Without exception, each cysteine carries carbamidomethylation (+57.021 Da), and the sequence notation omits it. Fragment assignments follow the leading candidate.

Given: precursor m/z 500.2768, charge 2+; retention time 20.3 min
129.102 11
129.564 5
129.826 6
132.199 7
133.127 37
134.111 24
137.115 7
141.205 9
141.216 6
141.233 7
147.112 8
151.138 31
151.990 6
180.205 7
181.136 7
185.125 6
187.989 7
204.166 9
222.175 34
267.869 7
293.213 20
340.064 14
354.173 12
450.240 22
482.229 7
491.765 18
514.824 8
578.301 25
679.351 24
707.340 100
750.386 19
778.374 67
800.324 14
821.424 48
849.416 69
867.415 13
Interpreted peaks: 133.127: y1-H2O, 134.111: y1-NH3, 151.138: y1, 204.166: y2-H2O, 222.175: y2, 293.213: y3, 354.173: b6²⁺, 450.240: b4, 491.765: precursor-NH3²⁺, 578.301: b5, 679.351: y6, 707.340: b6, 750.386: a7, 778.374: b7, 821.424: a8, 849.416: b8
Putative IDs: {"R[Label:13C(6)]GTEQEAAK[Label:2H(4)]": "confident, 99%"}
Modified residues: a heavy SILAC label on R1 and a SILAC label on K9; Share of listed intensity explained: 78%; Cleavages seen: 6 of 8; Protein: Thyroid hormone receptor-associated protein 3 (THRAP3, Q9Y2W1); Observed mass: 998.539 Da; Stretches of unproven order: R1-T3

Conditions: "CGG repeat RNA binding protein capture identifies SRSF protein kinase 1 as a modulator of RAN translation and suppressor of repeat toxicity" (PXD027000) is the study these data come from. Sample organism: Homo sapiens. Sample details: strain: HEK293T; material: cells; extract: FLAG pull-down of PP7-tagged RNA. Enzymatic digestion was performed using trypsin. MS2 spectra: HCD, acquired on Orbitrap Fusion.